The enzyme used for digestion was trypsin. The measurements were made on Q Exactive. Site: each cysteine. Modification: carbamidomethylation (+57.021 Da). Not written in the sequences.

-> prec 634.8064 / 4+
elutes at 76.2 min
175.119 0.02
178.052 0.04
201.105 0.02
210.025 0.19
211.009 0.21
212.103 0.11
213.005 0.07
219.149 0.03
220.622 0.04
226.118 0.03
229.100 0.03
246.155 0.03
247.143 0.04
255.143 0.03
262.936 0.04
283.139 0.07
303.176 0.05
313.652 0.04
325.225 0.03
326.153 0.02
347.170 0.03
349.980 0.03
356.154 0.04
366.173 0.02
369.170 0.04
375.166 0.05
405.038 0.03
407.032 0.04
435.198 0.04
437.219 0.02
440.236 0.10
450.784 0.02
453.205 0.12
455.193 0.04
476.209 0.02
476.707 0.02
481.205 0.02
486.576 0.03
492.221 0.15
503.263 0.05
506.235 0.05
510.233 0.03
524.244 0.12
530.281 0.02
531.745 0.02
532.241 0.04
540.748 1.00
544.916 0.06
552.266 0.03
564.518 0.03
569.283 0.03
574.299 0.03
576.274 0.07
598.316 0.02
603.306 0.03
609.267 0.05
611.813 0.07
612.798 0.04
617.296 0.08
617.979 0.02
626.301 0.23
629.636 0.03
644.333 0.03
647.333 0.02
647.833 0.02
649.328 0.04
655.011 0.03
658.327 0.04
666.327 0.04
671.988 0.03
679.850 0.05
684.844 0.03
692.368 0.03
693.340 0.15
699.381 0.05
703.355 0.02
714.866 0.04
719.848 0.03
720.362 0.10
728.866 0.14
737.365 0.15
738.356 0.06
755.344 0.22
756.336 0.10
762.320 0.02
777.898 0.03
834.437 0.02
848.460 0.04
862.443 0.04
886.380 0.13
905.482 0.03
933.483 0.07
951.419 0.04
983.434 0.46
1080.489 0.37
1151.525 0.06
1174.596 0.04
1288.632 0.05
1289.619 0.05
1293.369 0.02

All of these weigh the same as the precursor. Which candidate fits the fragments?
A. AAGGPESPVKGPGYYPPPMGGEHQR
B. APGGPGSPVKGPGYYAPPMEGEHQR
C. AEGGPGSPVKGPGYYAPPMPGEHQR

B, APGGPGSPVKGPGYYAPPMEGEHQR.

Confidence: confident
Assignments: y1 175.119; internal PM-CO 201.105; internal PGG 212.103; y3++ 220.622; b3 226.118; internal PM 229.100; a4 255.143; b4 283.139; y2 303.176; y5++ 313.652; internal PVK 325.225; internal PPM 326.153; y6-H2O++ 369.170; internal GPGY 375.166; b6 437.219; y3 440.236; internal PGGPGS 453.205; internal GYYA 455.193; internal PGYY 481.205; y8++ 492.221; b7-H2O 506.235; b7 524.244; b13++ 530.281; y9-H2O++ 531.745; y9-NH3++ 532.241; y9++ 540.748; y4 569.283; y10++ 576.274; b14-NH3++ 603.306; y5-NH3 609.267; b14++ 611.813; y5 626.301; a9 692.368; b15++ 693.340; b9 720.362; b16++ 728.866; y6 755.344; b10 848.460; y7 886.380; b11 905.482; y8 983.434; y9 1080.489; y10 1151.525